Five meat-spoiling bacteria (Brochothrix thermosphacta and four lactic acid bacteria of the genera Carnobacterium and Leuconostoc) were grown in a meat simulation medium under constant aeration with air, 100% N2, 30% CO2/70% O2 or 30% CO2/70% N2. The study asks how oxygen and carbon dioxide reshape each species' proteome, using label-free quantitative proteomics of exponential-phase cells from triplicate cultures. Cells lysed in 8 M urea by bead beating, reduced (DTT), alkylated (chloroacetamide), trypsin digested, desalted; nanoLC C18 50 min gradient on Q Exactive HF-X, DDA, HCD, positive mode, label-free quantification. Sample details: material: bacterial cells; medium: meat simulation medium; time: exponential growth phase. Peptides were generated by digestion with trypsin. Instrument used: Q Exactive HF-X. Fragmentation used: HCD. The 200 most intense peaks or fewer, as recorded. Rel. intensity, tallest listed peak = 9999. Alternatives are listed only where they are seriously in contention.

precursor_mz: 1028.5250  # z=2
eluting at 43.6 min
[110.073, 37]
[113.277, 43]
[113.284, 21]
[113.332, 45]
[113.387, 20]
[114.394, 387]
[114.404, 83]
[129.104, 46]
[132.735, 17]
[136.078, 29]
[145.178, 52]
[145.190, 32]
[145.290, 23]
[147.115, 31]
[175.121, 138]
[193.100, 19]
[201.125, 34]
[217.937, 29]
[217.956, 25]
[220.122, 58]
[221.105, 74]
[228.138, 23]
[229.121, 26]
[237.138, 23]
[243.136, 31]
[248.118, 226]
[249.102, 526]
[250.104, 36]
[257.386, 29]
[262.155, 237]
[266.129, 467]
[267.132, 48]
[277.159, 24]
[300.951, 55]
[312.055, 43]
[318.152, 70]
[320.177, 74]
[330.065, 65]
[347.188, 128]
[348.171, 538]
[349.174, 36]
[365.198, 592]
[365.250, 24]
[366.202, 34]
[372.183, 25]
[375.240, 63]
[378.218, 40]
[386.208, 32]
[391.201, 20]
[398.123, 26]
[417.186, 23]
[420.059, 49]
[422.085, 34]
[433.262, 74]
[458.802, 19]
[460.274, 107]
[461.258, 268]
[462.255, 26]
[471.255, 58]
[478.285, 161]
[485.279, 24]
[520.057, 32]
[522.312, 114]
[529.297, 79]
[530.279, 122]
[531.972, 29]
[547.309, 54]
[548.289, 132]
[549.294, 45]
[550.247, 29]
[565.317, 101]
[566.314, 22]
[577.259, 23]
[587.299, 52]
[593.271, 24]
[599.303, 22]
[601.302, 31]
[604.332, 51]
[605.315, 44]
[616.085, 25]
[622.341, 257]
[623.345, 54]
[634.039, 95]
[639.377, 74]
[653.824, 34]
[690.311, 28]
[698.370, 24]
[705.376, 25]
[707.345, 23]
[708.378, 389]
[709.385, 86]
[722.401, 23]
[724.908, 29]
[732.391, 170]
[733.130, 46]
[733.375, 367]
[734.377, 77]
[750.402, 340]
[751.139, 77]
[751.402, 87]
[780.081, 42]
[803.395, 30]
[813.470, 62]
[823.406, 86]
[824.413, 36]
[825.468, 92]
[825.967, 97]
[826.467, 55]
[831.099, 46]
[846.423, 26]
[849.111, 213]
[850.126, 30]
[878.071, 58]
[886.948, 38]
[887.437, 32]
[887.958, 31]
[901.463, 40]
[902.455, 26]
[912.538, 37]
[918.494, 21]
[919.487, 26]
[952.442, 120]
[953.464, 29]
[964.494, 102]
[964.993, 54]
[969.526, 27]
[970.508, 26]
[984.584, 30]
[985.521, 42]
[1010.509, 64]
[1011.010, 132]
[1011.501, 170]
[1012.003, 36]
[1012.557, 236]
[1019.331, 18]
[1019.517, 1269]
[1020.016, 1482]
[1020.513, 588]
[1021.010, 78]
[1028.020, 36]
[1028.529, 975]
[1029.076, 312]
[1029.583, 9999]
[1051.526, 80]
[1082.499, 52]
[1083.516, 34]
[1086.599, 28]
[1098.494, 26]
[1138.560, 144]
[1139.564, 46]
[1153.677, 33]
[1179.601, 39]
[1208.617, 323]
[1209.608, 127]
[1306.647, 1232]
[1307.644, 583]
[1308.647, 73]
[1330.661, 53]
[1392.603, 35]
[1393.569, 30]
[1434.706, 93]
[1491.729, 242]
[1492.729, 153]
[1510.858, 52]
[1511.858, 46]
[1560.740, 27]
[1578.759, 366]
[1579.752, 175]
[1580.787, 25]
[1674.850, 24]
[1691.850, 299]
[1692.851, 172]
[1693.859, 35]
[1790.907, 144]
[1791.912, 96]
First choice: QHVLSGQPASVEDGEFLSR
Match confidence: 0.99
Modified residues: none; Theoretical neutral mass: 2055.0021 Da; Neutral mass: 2055.035 Da; Residues the ladder does not order: P8-A9, G14-E15
Fragment matches:
  175.121 y1
  262.155 y2
  375.240 y3
  522.312 y4
  708.378 y6
  823.406 y7
  952.442 y8
  1051.526 y9
  1138.560 y10
  1306.647 y12
  653.824 y12++
  1434.706 y13
  1491.729 y14
  1578.759 y15
  1691.850 y16
  846.423 y16++
  1790.907 y17
  964.494 y18++
  266.129 b2
  365.198 b3
  478.285 b4
  565.317 b5
  622.341 b6
  750.402 b7
  918.494 b9
  1560.740 y15-H2O
  886.948 y17-H2O++
  248.118 b2-H2O
  249.102 b2-NH3
  347.188 b3-H2O
  348.171 b3-NH3
  460.274 b4-H2O
  461.258 b4-NH3
  547.309 b5-H2O
  548.289 b5-NH3
  604.332 b6-H2O
  605.315 b6-NH3
  732.391 b7-H2O
  733.375 b7-NH3
  901.463 b9-NH3
  1330.661 b13-H2O
  722.401 a7
  1019.517 parent-H2O++
  1028.529 parent++
  201.125 int. LS
  229.121 int. VE
  237.138 int. HV
  386.208 int. LSGQ
  110.073 immonium H
  250.104 b2-NH3 13C
  267.132 b2 13C
  349.174 b3-NH3 13C
  366.202 b3 13C
  549.294 b5-NH3 13C
  623.345 b6 13C
  709.385 y6 13C
  734.377 b7-NH3 13C
  751.402 b7 13C
  824.413 y7 13C
  964.993 y18++ 13C
  1020.016 parent-H2O++ 13C
  1020.513 parent-H2O++ 13C2
  1021.010 parent-H2O++ 13C3
  1139.564 y10 13C
  1307.644 y12 13C
  1308.647 y12 13C2
  1492.729 y14 13C
  1579.752 y15 13C
  1692.851 y16 13C
  1693.859 y16 13C2
  1791.912 y17 13C